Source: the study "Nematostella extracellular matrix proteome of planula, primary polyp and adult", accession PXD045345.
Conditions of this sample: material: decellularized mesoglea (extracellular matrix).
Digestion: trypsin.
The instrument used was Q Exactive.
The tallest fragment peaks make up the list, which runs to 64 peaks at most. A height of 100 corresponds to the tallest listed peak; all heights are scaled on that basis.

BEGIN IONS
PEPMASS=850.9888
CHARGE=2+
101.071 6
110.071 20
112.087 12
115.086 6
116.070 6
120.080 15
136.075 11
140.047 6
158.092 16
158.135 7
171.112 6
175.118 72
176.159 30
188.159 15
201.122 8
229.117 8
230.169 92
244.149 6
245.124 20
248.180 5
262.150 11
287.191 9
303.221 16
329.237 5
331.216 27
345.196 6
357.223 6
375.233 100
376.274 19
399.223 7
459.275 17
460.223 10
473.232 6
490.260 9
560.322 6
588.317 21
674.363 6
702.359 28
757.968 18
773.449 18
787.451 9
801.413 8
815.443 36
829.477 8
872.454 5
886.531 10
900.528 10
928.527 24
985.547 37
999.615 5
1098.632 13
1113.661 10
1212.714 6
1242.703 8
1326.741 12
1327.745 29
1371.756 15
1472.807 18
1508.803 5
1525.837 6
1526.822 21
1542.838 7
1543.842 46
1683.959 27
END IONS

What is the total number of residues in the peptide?
It has 13 residues.

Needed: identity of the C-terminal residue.
Arginine, i.e. R.

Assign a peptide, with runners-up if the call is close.
[+229.1629]-TQENLLGLIDLSR, very high

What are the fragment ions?
y1	175.118
y2	262.150
y3	375.233
y4	490.260
y7	773.449
y8	886.531
y9	999.615
y10	1113.661
y11	1242.703
b1	331.216
b2	459.275
b3	588.317
b4	702.359
b5	815.443
b6	928.527
b7	985.547
b8	1098.632
b10	1326.741
y1-NH3	158.092
y2-NH3	245.124
y3-H2O	357.223
y4-NH3	473.232
a1	303.221
a3	560.322
a4	674.363
a5	787.451
a6	900.528
int. LG	171.112
int. LS	201.122
int. ID	229.117
int. GLID	399.223
imm. Q	101.071
imm. R-NH3	112.087
tag ion	230.169